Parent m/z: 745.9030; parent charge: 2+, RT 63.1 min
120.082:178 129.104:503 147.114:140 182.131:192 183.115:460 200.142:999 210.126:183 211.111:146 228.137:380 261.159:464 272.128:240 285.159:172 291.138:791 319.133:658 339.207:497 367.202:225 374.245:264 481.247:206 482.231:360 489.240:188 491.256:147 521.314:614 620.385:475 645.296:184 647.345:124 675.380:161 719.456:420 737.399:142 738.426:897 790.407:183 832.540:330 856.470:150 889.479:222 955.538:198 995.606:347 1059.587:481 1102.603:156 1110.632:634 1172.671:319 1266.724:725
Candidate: (+26)-EYLGLVDKWWR, probability 75% or something else, probability 25%
Neutral mass: 1489.791 Da
What each peak is: 291.138 is a2, 319.133 is b2, 489.240 is b4, 675.380 is y4, 790.407 is y5, 889.479 is y6, 1059.587 is y8, 1172.671 is y9

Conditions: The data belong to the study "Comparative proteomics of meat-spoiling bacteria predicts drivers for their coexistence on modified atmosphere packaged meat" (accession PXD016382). Conditions of this sample: material: bacterial cells; medium: meat simulation medium; time: exponential growth phase. Proteolysis: trypsin. Fragmentation was carried out by HCD, with Q Exactive HF-X as the instrument.